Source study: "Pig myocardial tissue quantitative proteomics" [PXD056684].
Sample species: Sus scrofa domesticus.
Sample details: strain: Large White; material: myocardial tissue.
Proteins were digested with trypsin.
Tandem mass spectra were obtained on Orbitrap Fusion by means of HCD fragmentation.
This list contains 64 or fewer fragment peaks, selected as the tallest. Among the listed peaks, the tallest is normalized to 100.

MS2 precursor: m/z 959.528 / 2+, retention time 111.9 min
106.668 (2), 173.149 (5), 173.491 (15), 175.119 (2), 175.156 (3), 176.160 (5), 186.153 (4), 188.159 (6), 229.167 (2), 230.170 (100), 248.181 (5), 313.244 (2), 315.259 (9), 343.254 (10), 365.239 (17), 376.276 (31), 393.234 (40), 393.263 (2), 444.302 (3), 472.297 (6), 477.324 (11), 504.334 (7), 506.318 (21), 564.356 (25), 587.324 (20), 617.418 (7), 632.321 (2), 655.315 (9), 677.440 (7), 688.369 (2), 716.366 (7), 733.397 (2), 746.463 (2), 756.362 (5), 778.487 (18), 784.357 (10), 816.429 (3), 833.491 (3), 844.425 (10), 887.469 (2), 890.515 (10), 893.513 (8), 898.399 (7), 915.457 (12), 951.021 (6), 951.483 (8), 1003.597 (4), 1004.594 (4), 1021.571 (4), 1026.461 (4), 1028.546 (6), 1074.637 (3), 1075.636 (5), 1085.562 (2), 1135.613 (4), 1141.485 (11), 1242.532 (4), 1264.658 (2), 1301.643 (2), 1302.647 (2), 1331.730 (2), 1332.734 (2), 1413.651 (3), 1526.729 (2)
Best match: [TMT6plex]-IEDEQALGSQ[Deamidated]LQK[TMT6plex]
Reliability: 99%
Cleavages seen: 12 of 12; Measured neutral mass: 1917.041 Da
Matched peaks: 230.170 intact tag | 315.259 a1 | 343.254 b1 | 376.276 y1 | 444.302 a2 | 472.297 b2 | 504.334 y2 | 587.324 b3 | 617.418 y3 | 688.369 a4 | 716.366 b4 | 746.463 y4 | 816.429 a5 | 833.491 y5 | 844.425 b5 | 887.469 a6 | 890.515 y6 | 915.457 b6 | 951.021 parent-NH3++ | 1003.597 y7 | 1004.594 y7 isotope | 1028.546 b7 | 1074.637 y8 | 1085.562 b8 | 1301.643 b10 | 1302.647 b10 isotope | 1331.730 y10 | 1332.734 y10 isotope